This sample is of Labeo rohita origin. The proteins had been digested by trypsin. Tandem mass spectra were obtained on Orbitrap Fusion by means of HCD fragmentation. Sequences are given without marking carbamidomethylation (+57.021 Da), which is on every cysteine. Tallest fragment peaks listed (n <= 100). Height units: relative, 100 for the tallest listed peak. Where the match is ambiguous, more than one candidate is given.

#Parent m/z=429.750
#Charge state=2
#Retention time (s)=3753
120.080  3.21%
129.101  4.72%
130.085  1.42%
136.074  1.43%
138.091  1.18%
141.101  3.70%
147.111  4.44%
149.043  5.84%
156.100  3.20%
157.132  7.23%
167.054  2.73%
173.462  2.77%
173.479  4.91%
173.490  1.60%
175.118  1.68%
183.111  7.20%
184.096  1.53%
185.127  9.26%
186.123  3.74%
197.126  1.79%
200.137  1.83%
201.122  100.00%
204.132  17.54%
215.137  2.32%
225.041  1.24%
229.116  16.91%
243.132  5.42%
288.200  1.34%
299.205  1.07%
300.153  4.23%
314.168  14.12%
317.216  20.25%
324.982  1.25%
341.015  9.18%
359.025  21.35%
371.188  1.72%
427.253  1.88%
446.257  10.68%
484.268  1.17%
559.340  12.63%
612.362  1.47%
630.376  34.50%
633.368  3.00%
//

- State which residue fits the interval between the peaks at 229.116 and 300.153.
  The peaks are 71.037 apart, matching alanine (A) with residue mass 71.037.

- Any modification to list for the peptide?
  No modification to report.

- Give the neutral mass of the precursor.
  By the relation M = (m/z − 1.00728) × 2, M is 857.485 Da.

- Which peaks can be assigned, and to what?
  y1 +K = 147.111 | y2 +G = 204.132 | y3 +L = 317.216 | y4 +E = 446.257 | y5 +L = 559.340 | y6 +A = 630.376 | b2 +DL = 229.116 | b3 +A = 300.153 | y1-H2O = 129.101 | y1-NH3 = 130.085 | y2-H2O = 186.123 | y3-H2O = 299.205 | y6-H2O = 612.362 | a2 = 201.122 | LA-CO internal = 157.132 | LA internal = 185.127 | LE-CO internal = 215.137 | LE internal = 243.132 | ALE internal = 314.168 | LALE internal = 427.253

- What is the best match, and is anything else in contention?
  DLALELGK
P(correct): 99%
Alternative assignments: n/a

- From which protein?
  alpha-glucosidase (ROHU_027176, A0A498MAV4), residues 900 to 907.

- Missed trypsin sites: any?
  Missed sites: 0.

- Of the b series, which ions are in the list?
  b2 and b3.